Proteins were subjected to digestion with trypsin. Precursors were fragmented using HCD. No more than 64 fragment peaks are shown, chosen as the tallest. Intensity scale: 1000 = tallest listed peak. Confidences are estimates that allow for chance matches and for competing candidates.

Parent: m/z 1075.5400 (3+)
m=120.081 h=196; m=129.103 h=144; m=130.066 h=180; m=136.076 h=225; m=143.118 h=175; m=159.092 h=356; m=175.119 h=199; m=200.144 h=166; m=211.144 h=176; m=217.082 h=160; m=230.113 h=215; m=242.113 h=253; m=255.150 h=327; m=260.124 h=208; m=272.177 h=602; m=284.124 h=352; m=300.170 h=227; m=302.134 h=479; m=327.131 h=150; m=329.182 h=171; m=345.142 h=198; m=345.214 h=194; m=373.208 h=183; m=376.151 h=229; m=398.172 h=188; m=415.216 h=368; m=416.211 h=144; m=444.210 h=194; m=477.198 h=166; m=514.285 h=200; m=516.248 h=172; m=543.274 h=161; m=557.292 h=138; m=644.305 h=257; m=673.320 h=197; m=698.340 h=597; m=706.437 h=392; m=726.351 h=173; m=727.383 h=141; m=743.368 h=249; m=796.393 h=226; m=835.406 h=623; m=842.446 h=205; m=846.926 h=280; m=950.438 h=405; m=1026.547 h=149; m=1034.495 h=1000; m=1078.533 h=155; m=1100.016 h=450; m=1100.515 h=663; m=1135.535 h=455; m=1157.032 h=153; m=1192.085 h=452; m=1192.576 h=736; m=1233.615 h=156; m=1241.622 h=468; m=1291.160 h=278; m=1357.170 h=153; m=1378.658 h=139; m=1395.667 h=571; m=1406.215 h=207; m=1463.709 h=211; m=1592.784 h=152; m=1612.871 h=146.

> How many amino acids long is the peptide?
28 amino acid residues.

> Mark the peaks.
y1 +R (175.119), y7 (835.406), y8 +N(+0.98) (950.438), y9 +K (1078.533), y12 +PGY (1395.667), y12++ (698.340), y14++ +PV (796.393), y15++ +T (846.926), y18++ +PYD (1034.495), y19++ +M (1100.016), y20++ +A (1135.535), y21++ +L (1192.085), y22++ +V (1241.622), y23++ +V (1291.160), b2 +WL (300.170), b4 +DT (516.248), b5 +Q (644.305), b6 +V (743.368), b7 +V (842.446), b9 +LA (1026.547), y12-NH3 (1378.658), b6-NH3 (726.351), a2 (272.177), internal DT (217.082), internal TQ (230.113), internal DTQ-H2O (327.131), internal TQV (329.182), internal DTQ (345.142), internal PYD (376.151), internal DTQV (444.210), internal PYDT (477.198), internal PYDTPV (673.320), imm. Y (136.076), imm. W (159.092), y19++ M+1 (1100.515), y21++ M+1 (1192.576)

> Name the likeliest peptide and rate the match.
WLDTQVVLAMPYDTPVPGYKN(+0.98)NTVNTMR [strong]